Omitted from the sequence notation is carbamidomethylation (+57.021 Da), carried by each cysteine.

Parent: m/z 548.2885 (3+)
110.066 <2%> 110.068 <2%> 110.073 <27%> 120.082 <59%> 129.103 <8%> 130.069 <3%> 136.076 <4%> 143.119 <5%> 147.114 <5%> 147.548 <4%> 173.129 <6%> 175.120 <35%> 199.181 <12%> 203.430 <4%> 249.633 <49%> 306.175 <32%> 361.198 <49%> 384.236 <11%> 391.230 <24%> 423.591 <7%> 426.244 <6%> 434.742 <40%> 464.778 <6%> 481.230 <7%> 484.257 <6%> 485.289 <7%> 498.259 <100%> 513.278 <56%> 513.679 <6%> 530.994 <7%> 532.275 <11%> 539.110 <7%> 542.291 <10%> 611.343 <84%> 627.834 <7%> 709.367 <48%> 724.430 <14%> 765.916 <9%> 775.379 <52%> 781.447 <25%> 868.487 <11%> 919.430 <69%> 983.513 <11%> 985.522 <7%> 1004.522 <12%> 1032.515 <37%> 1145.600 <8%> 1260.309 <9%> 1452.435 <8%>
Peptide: RVQEFDSGLLHWR
Estimated probability: 99%
Next best: none
PTMs: none
Elemental formula: C74H111N23O20
Precursor error: +3.7 ppm
Matched intensity: 81%
Bond coverage: 10 of 12
From protein: AT-rich interactive domain-containing protein 1A (ARID1A, O14497)
Taxon: Homo sapiens
Measured neutral mass: 1641.844 Da
Residues the ladder does not order: R1-Q3
Peak annotations: y1 175.120, y2 361.198, y3 498.259, y3²⁺ 249.633, y4 611.343, y4²⁺ 306.175, y5 724.430, y6 781.447, y6²⁺ 391.230, y7 868.487, y7²⁺ 434.742, y8 983.513, b3 384.236, b4 513.278, b6 775.379, b8 919.430, b9 1032.515, b10 1145.600, y3-NH3 481.230, a4 485.289, a9 1004.522, precursor-H2O³⁺ 542.291, immonium H 110.073, immonium F 120.082

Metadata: Biological source: Homo sapiens. Fragmentation used: HCD.